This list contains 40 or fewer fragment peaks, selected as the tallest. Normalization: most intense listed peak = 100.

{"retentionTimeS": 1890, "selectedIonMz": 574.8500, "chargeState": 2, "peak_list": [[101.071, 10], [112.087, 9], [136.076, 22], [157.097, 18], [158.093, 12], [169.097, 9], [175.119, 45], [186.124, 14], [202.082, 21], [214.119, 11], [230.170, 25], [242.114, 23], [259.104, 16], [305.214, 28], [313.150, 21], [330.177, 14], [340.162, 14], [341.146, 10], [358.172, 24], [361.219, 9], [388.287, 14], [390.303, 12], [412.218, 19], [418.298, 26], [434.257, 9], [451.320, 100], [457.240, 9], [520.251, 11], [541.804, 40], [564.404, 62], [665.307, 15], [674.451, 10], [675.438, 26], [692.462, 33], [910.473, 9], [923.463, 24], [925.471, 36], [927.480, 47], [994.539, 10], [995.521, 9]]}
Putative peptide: VGSNVQLK(tmtpro) (prob. 0.99)
PTMs: a TMTpro tag on K8
Calculated monoisotopic mass: 1147.6886 Da
Precursor mass error: -2.7 ppm
Matched intensity: 43%
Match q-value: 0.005
Observed mass: 1147.685 Da
Order not shown by the fragments: V1-G2, S3-N4
Peaks accounted for:
ion	m/z
imm(Q)	101.071
b(2)	157.097
internal GSN	259.104
tag ion	305.214
a(4)	330.177
b(4)-H2O	340.162
b(4)-NH3	341.146
b(4)	358.172
y(1)	451.320
b(5)	457.240
y(2)	564.404
y(3)-H2O	674.451
y(3)-NH3	675.438
y(3)	692.462

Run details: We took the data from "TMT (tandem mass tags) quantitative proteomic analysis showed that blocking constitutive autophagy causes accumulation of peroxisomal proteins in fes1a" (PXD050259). The sample originates from Arabidopsis thaliana. Nine-day-old seedlings were lysed in SDT buffer, digested with trypsin by FASP, and 100 µg peptides per sample were TMT-labelled. The pooled peptides were fractionated and analysed by LC-MS/MS on a Q Exactive HF. Sample details: material: seedlings; medium: MS solid medium. Proteolysis was carried out with trypsin. Peptides were fragmented with HCD and the spectra were recorded on Q Exactive HF.